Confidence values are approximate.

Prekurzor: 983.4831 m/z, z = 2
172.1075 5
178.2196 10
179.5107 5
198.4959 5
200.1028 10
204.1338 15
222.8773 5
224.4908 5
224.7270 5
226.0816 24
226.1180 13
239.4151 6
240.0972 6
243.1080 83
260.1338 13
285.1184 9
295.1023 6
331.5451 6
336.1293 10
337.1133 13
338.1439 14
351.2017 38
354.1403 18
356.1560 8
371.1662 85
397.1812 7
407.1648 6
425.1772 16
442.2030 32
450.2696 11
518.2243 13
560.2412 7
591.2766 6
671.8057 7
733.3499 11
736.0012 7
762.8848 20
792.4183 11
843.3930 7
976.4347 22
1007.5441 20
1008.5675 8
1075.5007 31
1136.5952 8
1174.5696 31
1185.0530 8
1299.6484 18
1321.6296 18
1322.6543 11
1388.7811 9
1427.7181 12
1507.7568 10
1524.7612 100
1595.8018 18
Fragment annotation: {"204.1338": "y2", "351.2017": "y3", "450.2696": "y4", "792.4183": "y7", "1007.5441": "y9", "1136.5952": "y10", "1299.6484": "y11", "1427.7181": "y13", "1524.7612": "y14", "762.8848": "y14^2+", "1595.8018": "y15", "243.1080": "b2", "371.1662": "b3", "442.2030": "b4", "226.0816": "b2-NH3", "354.1403": "b3-NH3", "425.1772": "b4-NH3", "172.1075": "QA-CO internal", "200.1028": "QA internal", "226.1180": "APG internal", "518.2243": "PGAYE internal"}
Interpretation: NQQAPGAYESKQDVVFGK, probability 99%
Modifications: none; Formula: C86H132N24O29; Calculated monoisotopic mass: 1964.9592 Da; Precursor mass error: -3.8 ppm; Bond coverage: 11 of 17; Organism: Flavobacterium johnsoniae; Order not shown by the fragments: N1-Q2, G6-A7, S10-K11, Q12-V14, G17-K18

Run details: The sample is from Flavobacterium johnsoniae UW101. The sample: strain: UW101; extract: SDS-PAGE gel bands, trypsin digest. Digest: trypsin. Measurements were performed with Orbitrap Fusion Lumos as the instrument.